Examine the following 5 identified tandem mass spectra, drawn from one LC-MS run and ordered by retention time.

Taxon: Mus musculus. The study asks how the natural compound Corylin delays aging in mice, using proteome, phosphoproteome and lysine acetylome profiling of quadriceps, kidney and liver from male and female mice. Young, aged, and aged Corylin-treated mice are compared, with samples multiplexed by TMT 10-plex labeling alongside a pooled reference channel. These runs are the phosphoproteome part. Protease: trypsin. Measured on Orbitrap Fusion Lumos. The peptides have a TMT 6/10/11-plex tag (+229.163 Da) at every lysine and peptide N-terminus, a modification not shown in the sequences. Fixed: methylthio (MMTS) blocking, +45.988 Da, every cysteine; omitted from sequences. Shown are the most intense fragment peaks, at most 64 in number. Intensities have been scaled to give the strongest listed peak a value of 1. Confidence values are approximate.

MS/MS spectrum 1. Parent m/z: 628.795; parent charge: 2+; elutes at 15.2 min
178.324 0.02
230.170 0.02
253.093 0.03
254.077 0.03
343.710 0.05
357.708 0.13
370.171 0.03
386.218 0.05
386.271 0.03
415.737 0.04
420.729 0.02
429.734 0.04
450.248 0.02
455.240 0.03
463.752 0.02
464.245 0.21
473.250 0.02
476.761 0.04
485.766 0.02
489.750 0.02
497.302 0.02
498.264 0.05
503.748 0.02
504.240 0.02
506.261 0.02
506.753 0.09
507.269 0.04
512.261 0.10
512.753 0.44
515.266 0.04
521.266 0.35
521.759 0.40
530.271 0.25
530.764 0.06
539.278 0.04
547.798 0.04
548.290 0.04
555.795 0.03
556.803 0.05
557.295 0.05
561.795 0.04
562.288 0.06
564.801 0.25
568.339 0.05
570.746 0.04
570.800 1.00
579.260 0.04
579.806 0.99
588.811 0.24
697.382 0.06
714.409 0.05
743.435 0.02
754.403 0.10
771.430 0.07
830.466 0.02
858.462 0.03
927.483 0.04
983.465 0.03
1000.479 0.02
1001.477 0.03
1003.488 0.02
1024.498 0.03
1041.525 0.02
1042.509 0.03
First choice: RAGAEGSS[Phospho]NV
Est. probability: 0.95
Alternatives: none
Specificity: one end was not made by the enzyme
Labelled peaks:
178.324 0.02 "unassigned"
230.170 0.02 "whole tag"
253.093 0.03 "unassigned"
254.077 0.03 "unassigned"
343.710 0.05 "unassigned"
357.708 0.13 "b5 2+"
370.171 0.03 "unassigned"
386.218 0.05 "b6 2+"
386.271 0.03 "b1"
415.737 0.04 "unassigned"
420.729 0.02 "b7-H2O 2+"
429.734 0.04 "b7 2+"
450.248 0.02 "unassigned"
455.240 0.03 "unassigned"
463.752 0.02 "unassigned"
464.245 0.21 "b8-H3PO4 2+"
473.250 0.02 "unassigned"
476.761 0.04 "unassigned"
485.766 0.02 "unassigned"
489.750 0.02 "unassigned"
497.302 0.02 "b3-NH3"
498.264 0.05 "unassigned"
503.748 0.02 "unassigned"
504.240 0.02 "unassigned"
506.261 0.02 "unassigned"
506.753 0.09 "unassigned"
507.269 0.04 "unassigned"
512.261 0.10 "unassigned"
512.753 0.44 "unassigned"
515.266 0.04 "unassigned"
521.266 0.35 "b9-H3PO4 2+"
521.759 0.40 "unassigned"
530.271 0.25 "unassigned"
530.764 0.06 "unassigned"
539.278 0.04 "unassigned"
547.798 0.04 "unassigned"
548.290 0.04 "unassigned"
555.795 0.03 "unassigned"
556.803 0.05 "unassigned"
557.295 0.05 "unassigned"
561.795 0.04 "unassigned"
562.288 0.06 "unassigned"
564.801 0.25 "unassigned"
568.339 0.05 "b4-NH3"
570.746 0.04 "unassigned"
570.800 1.00 "unassigned"
579.260 0.04 "unassigned"
579.806 0.99 "parent-H3PO4 2+"
588.811 0.24 "unassigned"
697.382 0.06 "b5-NH3"
714.409 0.05 "b5"
743.435 0.02 "a6"
754.403 0.10 "b6-NH3"
771.430 0.07 "b6"
830.466 0.02 "a7"
858.462 0.03 "b7"
927.483 0.04 "b8-H3PO4"
983.465 0.03 "unassigned"
1000.479 0.02 "unassigned"
1001.477 0.03 "unassigned"
1003.488 0.02 "unassigned"
1024.498 0.03 "unassigned"
1041.525 0.02 "b9-H3PO4"
1042.509 0.03 "unassigned"

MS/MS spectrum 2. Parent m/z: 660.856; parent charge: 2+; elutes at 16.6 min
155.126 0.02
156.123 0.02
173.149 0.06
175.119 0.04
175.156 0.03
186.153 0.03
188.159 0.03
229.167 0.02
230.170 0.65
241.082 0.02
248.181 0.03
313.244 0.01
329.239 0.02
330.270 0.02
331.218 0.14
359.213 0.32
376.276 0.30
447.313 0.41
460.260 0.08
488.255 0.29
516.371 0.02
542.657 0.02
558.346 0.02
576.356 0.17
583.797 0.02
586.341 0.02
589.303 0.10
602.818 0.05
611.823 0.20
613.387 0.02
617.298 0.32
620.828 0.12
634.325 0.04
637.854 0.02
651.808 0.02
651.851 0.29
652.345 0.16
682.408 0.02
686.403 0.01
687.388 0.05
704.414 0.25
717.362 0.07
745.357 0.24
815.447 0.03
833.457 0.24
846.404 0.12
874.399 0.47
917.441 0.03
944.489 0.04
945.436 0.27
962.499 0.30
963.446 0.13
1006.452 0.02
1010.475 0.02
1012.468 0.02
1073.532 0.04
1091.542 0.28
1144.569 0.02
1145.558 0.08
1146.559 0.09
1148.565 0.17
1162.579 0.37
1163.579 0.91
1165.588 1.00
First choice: EEEQEAK
Est. probability: 0.99
Alternatives: none
Specificity: one end was not made by the enzyme
Labelled peaks:
155.126 0.02 "unassigned"
156.123 0.02 "unassigned"
173.149 0.06 "unassigned"
175.119 0.04 "unassigned"
175.156 0.03 "unassigned"
186.153 0.03 "unassigned"
188.159 0.03 "unassigned"
229.167 0.02 "unassigned"
230.170 0.65 "whole tag"
241.082 0.02 "unassigned"
248.181 0.03 "unassigned"
313.244 0.01 "unassigned"
329.239 0.02 "unassigned"
330.270 0.02 "unassigned"
331.218 0.14 "a1"
359.213 0.32 "b1"
376.276 0.30 "y1"
447.313 0.41 "y2"
460.260 0.08 "a2"
488.255 0.29 "b2"
516.371 0.02 "unassigned"
542.657 0.02 "unassigned"
558.346 0.02 "y3-H2O"
576.356 0.17 "y3"
583.797 0.02 "unassigned"
586.341 0.02 "unassigned"
589.303 0.10 "a3"
602.818 0.05 "unassigned"
611.823 0.20 "unassigned"
613.387 0.02 "unassigned"
617.298 0.32 "b3"
620.828 0.12 "unassigned"
634.325 0.04 "unassigned"
637.854 0.02 "unassigned"
651.808 0.02 "unassigned"
651.851 0.29 "parent-H2O 2+"
652.345 0.16 "parent-NH3 2+"
682.408 0.02 "unassigned"
686.403 0.01 "y4-H2O"
687.388 0.05 "y4-NH3"
704.414 0.25 "y4"
717.362 0.07 "a4"
745.357 0.24 "b4"
815.447 0.03 "y5-H2O"
833.457 0.24 "y5"
846.404 0.12 "a5"
874.399 0.47 "b5"
917.441 0.03 "a6"
944.489 0.04 "y6-H2O"
945.436 0.27 "b6"
962.499 0.30 "y6"
963.446 0.13 "unassigned"
1006.452 0.02 "unassigned"
1010.475 0.02 "unassigned"
1012.468 0.02 "unassigned"
1073.532 0.04 "unassigned"
1091.542 0.28 "unassigned"
1144.569 0.02 "unassigned"
1145.558 0.08 "unassigned"
1146.559 0.09 "unassigned"
1148.565 0.17 "unassigned"
1162.579 0.37 "unassigned"
1163.579 0.91 "unassigned"
1165.588 1.00 "unassigned"

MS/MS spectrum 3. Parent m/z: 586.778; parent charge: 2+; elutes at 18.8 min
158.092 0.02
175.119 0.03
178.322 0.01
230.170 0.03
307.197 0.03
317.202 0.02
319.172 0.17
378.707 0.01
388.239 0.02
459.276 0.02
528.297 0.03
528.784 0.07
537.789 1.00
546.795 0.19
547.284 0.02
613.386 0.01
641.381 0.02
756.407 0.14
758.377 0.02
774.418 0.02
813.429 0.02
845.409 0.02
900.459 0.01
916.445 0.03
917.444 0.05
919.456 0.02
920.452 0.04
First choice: SAAS[Phospho]IDGSR
Est. probability: 0.99
Alternatives: none
Specificity: one end was not made by the enzyme
Labelled peaks:
158.092 0.02 "y1-NH3"
175.119 0.03 "y1"
178.322 0.01 "unassigned"
230.170 0.03 "whole tag"
307.197 0.03 "unassigned"
317.202 0.02 "b1"
319.172 0.17 "y3"
378.707 0.01 "unassigned"
388.239 0.02 "b2"
459.276 0.02 "b3"
528.297 0.03 "b4-H3PO4"
528.784 0.07 "unassigned"
537.789 1.00 "parent-H3PO4 2+"
546.795 0.19 "unassigned"
547.284 0.02 "y5"
613.386 0.01 "unassigned"
641.381 0.02 "b5-H3PO4"
756.407 0.14 "b6-H3PO4"
758.377 0.02 "y8-H3PO4"
774.418 0.02 "unassigned"
813.429 0.02 "b7-H3PO4"
845.409 0.02 "unassigned"
900.459 0.01 "b8-H3PO4"
916.445 0.03 "unassigned"
917.444 0.05 "unassigned"
919.456 0.02 "unassigned"
920.452 0.04 "unassigned"

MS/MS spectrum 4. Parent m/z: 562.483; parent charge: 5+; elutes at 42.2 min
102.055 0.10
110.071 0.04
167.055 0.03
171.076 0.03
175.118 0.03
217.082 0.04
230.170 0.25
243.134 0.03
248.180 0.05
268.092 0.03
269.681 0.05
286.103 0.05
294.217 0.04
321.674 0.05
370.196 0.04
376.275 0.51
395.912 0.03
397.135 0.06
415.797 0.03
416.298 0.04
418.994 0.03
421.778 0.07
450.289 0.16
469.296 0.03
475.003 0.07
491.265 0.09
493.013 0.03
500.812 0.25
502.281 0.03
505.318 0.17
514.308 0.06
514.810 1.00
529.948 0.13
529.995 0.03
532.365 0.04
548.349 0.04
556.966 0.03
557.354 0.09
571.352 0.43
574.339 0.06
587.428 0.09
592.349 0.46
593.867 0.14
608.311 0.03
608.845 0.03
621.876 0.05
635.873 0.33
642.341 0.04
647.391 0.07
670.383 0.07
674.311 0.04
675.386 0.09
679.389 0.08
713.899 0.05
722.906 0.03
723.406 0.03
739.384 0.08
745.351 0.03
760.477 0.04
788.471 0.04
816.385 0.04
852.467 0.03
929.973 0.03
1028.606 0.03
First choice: KPGTGQ[Deamidated]LES[Phospho]SESTDLM[Oxidation]SEK
Est. probability: 0.90
Alternatives: none
Labelled peaks:
102.055 0.10 "imm E"
110.071 0.04 "unassigned"
167.055 0.03 "unassigned"
171.076 0.03 "unassigned"
175.118 0.03 "unassigned"
217.082 0.04 "int(SE)"
230.170 0.25 "whole tag"
243.134 0.03 "int(Q[Deamidated]L)"
248.180 0.05 "unassigned"
268.092 0.03 "unassigned"
269.681 0.05 "unassigned"
286.103 0.05 "unassigned"
294.217 0.04 "b1 2+"
321.674 0.05 "unassigned"
370.196 0.04 "y4 2+"
376.275 0.51 "y1"
395.912 0.03 "unassigned"
397.135 0.06 "unassigned"
415.797 0.03 "unassigned"
416.298 0.04 "unassigned"
418.994 0.03 "unassigned"
421.778 0.07 "b4 2+"
450.289 0.16 "b5 2+"
469.296 0.03 "unassigned"
475.003 0.07 "unassigned"
491.265 0.09 "unassigned"
493.013 0.03 "unassigned"
500.812 0.25 "unassigned"
502.281 0.03 "unassigned"
505.318 0.17 "y2"
514.308 0.06 "unassigned"
514.810 1.00 "b6 2+"
529.948 0.13 "unassigned"
529.995 0.03 "unassigned"
532.365 0.04 "unassigned"
548.349 0.04 "unassigned"
556.966 0.03 "unassigned"
557.354 0.09 "unassigned"
571.352 0.43 "b7 2+"
574.339 0.06 "y3-H2O"
587.428 0.09 "b1"
592.349 0.46 "y3"
593.867 0.14 "unassigned"
608.311 0.03 "unassigned"
608.845 0.03 "unassigned"
621.876 0.05 "unassigned"
635.873 0.33 "b8 2+"
642.341 0.04 "unassigned"
647.391 0.07 "unassigned"
670.383 0.07 "b9-H3PO4 2+"
674.311 0.04 "unassigned"
675.386 0.09 "y4-CH4SO"
679.389 0.08 "unassigned"
713.899 0.05 "b10-H3PO4 2+"
722.906 0.03 "unassigned"
723.406 0.03 "unassigned"
739.384 0.08 "y4"
745.351 0.03 "unassigned"
760.477 0.04 "unassigned"
788.471 0.04 "y5-CH4SO"
816.385 0.04 "unassigned"
852.467 0.03 "y5"
929.973 0.03 "b14-H3PO4 2+"
1028.606 0.03 "b6"

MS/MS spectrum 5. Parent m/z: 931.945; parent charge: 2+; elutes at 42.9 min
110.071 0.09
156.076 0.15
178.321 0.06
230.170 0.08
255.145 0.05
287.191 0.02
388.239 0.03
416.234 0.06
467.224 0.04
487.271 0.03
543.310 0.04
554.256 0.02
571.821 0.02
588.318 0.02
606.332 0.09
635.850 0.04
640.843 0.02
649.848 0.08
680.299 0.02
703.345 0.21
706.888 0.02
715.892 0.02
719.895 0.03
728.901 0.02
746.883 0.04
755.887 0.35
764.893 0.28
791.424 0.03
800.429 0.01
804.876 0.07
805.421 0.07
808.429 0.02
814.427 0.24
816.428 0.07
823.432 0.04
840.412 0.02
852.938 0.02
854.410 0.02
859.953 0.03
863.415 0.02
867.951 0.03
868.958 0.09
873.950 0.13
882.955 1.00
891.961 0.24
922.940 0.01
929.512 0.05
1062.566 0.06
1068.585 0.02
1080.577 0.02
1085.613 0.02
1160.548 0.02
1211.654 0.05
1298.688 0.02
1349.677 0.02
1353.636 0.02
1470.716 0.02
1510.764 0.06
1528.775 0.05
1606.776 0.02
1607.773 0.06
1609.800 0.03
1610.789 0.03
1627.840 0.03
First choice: GEATDLLRGS[Phospho]SPDVH
Est. probability: 0.99
Alternatives: none
Specificity: one end was not made by the enzyme
Labelled peaks:
110.071 0.09 "imm H"
156.076 0.15 "y1"
178.321 0.06 "unassigned"
230.170 0.08 "whole tag"
255.145 0.05 "y2"
287.191 0.02 "b1"
388.239 0.03 "a2"
416.234 0.06 "b2"
467.224 0.04 "y4"
487.271 0.03 "b3"
543.310 0.04 "b8 2+"
554.256 0.02 "y5"
571.821 0.02 "b9 2+"
588.318 0.02 "b4"
606.332 0.09 "b10-H3PO4 2+"
635.850 0.04 "unassigned"
640.843 0.02 "unassigned"
649.848 0.08 "b11-H3PO4 2+"
680.299 0.02 "y7-H3PO4"
703.345 0.21 "b5"
706.888 0.02 "unassigned"
715.892 0.02 "unassigned"
719.895 0.03 "unassigned"
728.901 0.02 "unassigned"
746.883 0.04 "unassigned"
755.887 0.35 "b13-H3PO4 2+"
764.893 0.28 "unassigned"
791.424 0.03 "unassigned"
800.429 0.01 "unassigned"
804.876 0.07 "b13 2+"
805.421 0.07 "b14-H3PO4 2+"
808.429 0.02 "unassigned"
814.427 0.24 "unassigned"
816.428 0.07 "b6"
823.432 0.04 "unassigned"
840.412 0.02 "unassigned"
852.938 0.02 "unassigned"
854.410 0.02 "b14 2+"
859.953 0.03 "unassigned"
863.415 0.02 "unassigned"
867.951 0.03 "unassigned"
868.958 0.09 "unassigned"
873.950 0.13 "unassigned"
882.955 1.00 "parent-H3PO4 2+"
891.961 0.24 "unassigned"
922.940 0.01 "parent-H2O 2+"
929.512 0.05 "b7"
1062.566 0.06 "y10-H3PO4"
1068.585 0.02 "b8-NH3"
1080.577 0.02 "unassigned"
1085.613 0.02 "b8"
1160.548 0.02 "y10"
1211.654 0.05 "b10-H3PO4"
1298.688 0.02 "b11-H3PO4"
1349.677 0.02 "y13-H3PO4"
1353.636 0.02 "unassigned"
1470.716 0.02 "unassigned"
1510.764 0.06 "b13-H3PO4"
1528.775 0.05 "unassigned"
1606.776 0.02 "unassigned"
1607.773 0.06 "unassigned"
1609.800 0.03 "unassigned"
1610.789 0.03 "unassigned"
1627.840 0.03 "unassigned"